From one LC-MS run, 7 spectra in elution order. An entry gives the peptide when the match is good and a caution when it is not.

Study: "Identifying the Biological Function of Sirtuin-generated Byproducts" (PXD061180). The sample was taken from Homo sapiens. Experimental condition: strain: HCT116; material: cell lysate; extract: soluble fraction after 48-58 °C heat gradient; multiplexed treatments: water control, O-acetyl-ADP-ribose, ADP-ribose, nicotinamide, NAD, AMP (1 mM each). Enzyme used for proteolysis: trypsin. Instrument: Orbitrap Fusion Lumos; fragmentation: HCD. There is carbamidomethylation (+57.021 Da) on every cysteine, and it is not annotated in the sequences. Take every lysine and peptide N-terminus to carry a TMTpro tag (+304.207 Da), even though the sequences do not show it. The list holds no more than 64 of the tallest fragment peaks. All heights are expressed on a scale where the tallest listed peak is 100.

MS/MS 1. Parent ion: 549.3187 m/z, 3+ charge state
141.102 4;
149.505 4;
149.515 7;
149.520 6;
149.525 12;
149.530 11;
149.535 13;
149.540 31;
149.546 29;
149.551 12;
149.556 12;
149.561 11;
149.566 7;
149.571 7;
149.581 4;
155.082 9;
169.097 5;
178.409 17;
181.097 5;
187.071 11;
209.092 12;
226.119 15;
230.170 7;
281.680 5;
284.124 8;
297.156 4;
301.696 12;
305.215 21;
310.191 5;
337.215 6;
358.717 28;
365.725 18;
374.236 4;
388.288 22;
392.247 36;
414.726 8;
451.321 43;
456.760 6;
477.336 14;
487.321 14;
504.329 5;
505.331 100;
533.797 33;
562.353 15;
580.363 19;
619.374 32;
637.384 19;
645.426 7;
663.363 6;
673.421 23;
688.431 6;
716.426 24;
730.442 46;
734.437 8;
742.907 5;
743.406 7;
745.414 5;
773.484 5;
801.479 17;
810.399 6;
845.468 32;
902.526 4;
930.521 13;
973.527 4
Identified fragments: none made
First choice: no reliable match

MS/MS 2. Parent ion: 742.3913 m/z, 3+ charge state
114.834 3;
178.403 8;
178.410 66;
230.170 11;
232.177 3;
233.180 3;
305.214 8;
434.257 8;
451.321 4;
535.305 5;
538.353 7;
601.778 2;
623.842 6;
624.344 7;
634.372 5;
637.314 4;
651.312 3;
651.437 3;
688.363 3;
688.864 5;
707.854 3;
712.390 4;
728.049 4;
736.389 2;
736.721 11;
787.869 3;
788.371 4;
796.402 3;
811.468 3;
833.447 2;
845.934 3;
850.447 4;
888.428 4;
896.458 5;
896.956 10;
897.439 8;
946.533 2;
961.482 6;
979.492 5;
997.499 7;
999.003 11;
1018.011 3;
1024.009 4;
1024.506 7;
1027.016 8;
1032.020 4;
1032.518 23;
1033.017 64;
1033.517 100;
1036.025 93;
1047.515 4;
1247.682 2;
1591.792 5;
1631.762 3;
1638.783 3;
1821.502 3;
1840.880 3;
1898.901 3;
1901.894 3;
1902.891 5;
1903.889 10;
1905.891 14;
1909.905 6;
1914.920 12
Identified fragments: none made
First choice: none found

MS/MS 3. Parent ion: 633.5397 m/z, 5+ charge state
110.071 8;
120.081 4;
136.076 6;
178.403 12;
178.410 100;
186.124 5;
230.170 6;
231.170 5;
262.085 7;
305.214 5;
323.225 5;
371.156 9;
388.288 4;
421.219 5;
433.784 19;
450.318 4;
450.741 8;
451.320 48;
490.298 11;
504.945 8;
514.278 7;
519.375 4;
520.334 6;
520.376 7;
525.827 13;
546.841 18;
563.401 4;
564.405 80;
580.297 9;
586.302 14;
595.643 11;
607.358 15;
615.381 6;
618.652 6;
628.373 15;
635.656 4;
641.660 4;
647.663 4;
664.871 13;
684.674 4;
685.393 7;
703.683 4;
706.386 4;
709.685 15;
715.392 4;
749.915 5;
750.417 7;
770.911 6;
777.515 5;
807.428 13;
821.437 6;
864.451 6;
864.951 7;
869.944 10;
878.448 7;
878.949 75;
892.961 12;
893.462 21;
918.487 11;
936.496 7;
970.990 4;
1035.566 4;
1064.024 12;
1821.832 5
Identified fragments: 564.405 y2+; 878.949 b10++; 451.320 y1+; 433.784 b2++; 607.358 b5++; 664.871 b6++; 525.827 b4++; 1064.024 b14++; 869.944 b10-H2O++; 371.156 int PSEG; 262.085 int M[Oxidation]N; 136.076 imm. Y; 770.911 b8++; 821.437 b9++; 777.515 y4+; 305.214 whole tag; 706.386 b7++; 970.990 b12++
First choice: EKPSYDT[Dehydrated]ETDPSEGLM[Oxidation]NVLK
Match probability: 50%
Other possibilities: EKPSYDTE[Dehydrated]TDPSEGLM[Oxidation]NVLK [30%]; EKPSYDTET[Dehydrated]DPSEGLM[Oxidation]NVLK [5%]

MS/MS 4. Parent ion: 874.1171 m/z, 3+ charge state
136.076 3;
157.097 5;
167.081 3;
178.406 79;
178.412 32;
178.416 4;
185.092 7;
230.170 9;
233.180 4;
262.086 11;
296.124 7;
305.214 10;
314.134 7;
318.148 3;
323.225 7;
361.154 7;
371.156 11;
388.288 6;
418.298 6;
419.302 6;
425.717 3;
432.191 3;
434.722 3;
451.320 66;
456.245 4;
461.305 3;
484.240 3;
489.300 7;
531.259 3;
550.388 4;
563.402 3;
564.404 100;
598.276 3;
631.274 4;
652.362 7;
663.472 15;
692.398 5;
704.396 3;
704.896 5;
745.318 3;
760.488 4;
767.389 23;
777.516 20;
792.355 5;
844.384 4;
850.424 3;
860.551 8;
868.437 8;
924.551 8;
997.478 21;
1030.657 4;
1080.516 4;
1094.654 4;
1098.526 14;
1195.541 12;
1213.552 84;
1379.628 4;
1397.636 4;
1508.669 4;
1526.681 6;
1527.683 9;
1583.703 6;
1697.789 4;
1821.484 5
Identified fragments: 564.404 y2+; 1213.552 b8+; 451.320 y1+; 767.389 b4+; 997.478 b6+; 777.516 y4+; 663.472 y3+; 1098.526 b7+; 1195.541 b8-H2O+; 371.156 int PSEG; 262.086 int M[Oxidation]N; 305.214 whole tag; 1527.683 b11+ isotope; 924.551 y5+; 868.437 b5+; 860.551 y5-CH4SO+; 361.154 int M[Oxidation]NV; 652.362 b3+; 185.092 int PS; 314.134 int TDP; 296.124 int TDP-H2O; 489.300 b2+; 1583.703 b12+; 1526.681 b11+; 704.896 y10++ isotope; 157.097 int PS-CO; 1080.516 b7-H2O+; 1508.669 b11-H2O+; 1397.636 b10+; 1094.654 y7+; 631.274 int PSEGLM[Oxidation]; 760.488 y4-NH3+; 1379.628 b10-H2O+; 1030.657 y7-CH4SO+; 461.305 a2+; 432.191 int GLM[Oxidation]N; 167.081 int PS-H2O; 136.076 imm. Y; 704.396 y10++; 484.240 int PSEGL; 850.424 b5-H2O+; 318.148 int GLM[Oxidation]
First choice: PSYDTETDPSEGLM[Oxidation]NVLK
Match probability: 99%

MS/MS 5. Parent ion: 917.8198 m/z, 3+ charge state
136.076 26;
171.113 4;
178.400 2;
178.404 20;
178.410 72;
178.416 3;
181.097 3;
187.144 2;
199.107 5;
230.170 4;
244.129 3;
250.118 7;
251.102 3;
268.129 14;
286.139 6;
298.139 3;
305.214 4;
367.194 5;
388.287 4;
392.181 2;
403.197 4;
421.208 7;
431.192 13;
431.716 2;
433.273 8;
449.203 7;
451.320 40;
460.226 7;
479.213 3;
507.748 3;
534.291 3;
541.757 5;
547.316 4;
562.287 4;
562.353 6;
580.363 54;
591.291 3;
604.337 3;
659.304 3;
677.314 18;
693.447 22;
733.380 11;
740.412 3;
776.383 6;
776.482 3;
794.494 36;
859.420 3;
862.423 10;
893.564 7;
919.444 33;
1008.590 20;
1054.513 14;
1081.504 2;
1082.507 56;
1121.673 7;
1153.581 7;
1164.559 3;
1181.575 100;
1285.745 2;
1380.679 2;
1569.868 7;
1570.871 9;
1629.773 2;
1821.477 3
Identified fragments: 1181.575 b8+; 1082.507 b7+; 580.363 y2+; 451.320 y1+; 794.494 y4+; 919.444 b6+; 136.076 imm. Y; 693.447 y3+; 1008.590 y6+; 677.314 int PTSYID; 1054.513 a7+; 268.129 int PTS-H2O; 733.380 b4+; 862.423 b5+; 1570.871 y11+ isotope; 433.273 b1+; 893.564 y5+; 449.203 int EGYV; 1569.868 y11+; 1153.581 a8+; 1121.673 y7+; 562.353 y2-H2O+; 286.139 int PTS; 199.107 int PT; 171.113 int PT-CO; 547.316 b2+; 305.214 whole tag; 562.287 int PTSYI; 1164.559 b8-NH3+; 776.482 y4-H2O+; 604.337 b3+; 251.102 int SY; 181.097 int PT-H2O; 479.213 int SYID; 1629.773 b12+; 392.181 int YID
First choice: QNGEEGYVPTSYIDVTLEK at M+1
Match probability: 99%

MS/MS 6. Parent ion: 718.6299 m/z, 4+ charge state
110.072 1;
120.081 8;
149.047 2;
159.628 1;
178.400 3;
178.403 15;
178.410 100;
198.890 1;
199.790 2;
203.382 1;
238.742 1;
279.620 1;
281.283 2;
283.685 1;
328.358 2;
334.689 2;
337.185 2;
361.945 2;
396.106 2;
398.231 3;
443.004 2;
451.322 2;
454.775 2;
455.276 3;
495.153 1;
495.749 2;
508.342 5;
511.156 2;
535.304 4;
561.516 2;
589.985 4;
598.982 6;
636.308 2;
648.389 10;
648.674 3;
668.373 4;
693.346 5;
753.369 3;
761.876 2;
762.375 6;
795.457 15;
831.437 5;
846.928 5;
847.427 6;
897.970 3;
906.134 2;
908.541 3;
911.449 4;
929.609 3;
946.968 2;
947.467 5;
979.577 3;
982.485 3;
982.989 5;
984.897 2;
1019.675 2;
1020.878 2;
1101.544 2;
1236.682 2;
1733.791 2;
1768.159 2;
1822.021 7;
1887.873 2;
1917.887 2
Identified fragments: none made
First choice: none found

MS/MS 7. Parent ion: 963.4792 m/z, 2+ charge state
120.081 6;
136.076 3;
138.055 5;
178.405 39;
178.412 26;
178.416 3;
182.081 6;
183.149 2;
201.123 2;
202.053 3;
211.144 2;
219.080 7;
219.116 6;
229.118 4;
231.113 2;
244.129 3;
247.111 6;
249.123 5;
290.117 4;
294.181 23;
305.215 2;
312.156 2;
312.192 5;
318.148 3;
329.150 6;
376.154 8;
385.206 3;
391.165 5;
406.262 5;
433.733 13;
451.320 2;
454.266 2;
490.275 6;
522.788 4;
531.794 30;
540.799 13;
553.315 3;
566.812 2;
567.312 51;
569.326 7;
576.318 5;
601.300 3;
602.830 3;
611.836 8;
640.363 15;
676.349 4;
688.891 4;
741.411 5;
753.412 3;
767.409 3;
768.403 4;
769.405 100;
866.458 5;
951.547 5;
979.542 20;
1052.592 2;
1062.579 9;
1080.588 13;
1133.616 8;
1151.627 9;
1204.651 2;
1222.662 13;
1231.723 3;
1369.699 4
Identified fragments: 769.405 b4+; 294.181 int PLT-H2O; 979.542 b6+; 640.363 b3+; 1222.662 b9+; 1080.588 b7+; 1151.627 b8+; 1062.579 b7-H2O+; 1133.616 b8-H2O+; 376.154 int M[Oxidation]VE; 219.080 int AM[Oxidation]; 569.326 b2+; 182.081 y1+; 219.116 int M[Oxidation]V-CO; 120.081 imm. F; 247.111 int M[Oxidation]V; 329.150 y2+; 406.262 b1+; 312.192 int PLT; 951.547 a6+; 391.165 int TAAM[Oxidation]; 741.411 a4+; 866.458 b5+; 1369.699 b10+; 229.118 int VE; 290.117 int AAM[Oxidation]; 318.148 int AM[Oxidation]V; 244.129 int TAA; 136.076 imm. Y; 601.300 int PLTAAM[Oxidation]; 201.123 int VE-CO; 183.149 int PL-CO; 454.266 int PLTAA; 1204.651 b9-H2O+; 305.215 whole tag; 1052.592 a7+; 211.144 int PL
First choice: TYAEPLTAAM[Oxidation]VEFY
Match probability: 99%